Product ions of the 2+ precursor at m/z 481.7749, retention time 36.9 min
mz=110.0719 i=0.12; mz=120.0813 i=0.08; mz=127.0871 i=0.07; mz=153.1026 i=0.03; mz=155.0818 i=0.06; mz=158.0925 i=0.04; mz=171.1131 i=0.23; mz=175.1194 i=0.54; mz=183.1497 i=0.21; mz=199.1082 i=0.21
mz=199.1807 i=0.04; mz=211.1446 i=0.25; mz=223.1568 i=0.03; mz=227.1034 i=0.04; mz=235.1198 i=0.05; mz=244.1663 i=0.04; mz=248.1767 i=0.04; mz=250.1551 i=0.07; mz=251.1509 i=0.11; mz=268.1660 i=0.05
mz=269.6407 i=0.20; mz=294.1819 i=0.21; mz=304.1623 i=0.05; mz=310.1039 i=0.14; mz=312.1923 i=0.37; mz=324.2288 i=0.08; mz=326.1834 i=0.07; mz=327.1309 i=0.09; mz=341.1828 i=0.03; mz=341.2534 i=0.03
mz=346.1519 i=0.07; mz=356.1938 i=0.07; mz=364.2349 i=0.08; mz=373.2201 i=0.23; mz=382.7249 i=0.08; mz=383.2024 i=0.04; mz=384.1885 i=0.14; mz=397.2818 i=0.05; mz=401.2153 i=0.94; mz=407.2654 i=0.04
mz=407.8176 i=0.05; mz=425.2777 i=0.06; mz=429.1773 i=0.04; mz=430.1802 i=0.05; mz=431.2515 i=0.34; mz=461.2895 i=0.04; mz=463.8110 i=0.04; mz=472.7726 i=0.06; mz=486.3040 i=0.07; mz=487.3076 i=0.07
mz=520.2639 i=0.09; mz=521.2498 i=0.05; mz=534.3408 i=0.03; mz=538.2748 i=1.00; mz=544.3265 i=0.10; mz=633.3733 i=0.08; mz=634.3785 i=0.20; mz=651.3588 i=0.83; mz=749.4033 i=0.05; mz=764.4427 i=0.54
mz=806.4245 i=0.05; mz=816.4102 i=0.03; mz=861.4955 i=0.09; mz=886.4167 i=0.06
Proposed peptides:
1) TPLLHPER	99%
Elemental formula: C43H71N13O12
Theoretical neutral mass: 961.5345 Da
Intensity explained: 79%
Bonds covered: 7 of 7
Protein's organism: Homo sapiens
Order not fixed by the main ion series: none
Ion assignments: imm(H) = 110.0719 | y1-17 = 158.0925 | a2 = 171.1131 | y1 = 175.1194 | internal-PL-28 = 183.1497 | b2 = 199.1082 | internal-PL = 211.1446 | internal-LH-28 = 223.1568 | internal-PE = 227.1034 | internal-HP = 235.1198 | internal-LH = 251.1509 | y4(2+) = 269.6407 | b3-18 = 294.1819 | y2 = 304.1623 | b3 = 312.1923 | internal-PLL = 324.2288 | y5(2+) = 326.1834 | internal-LLH = 364.2349 | y6(2+) = 382.7249 | y3-18 = 383.2024 | y3-17 = 384.1885 | a4 = 397.2818 | y3 = 401.2153 | b4-18 = 407.2654 | b4 = 425.2777 | y7(2+) = 431.2515 | internal-PLLH = 461.2895 | prec-18(2+) = 472.7726 | y4-18 = 520.2639 | y4-17 = 521.2498 | y4 = 538.2748 | b5-18 = 544.3265 | y5 = 651.3588 | y6 = 764.4427 | y7 = 861.4955

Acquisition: The sample was prepared from Homo sapiens. Frag. method: HCD.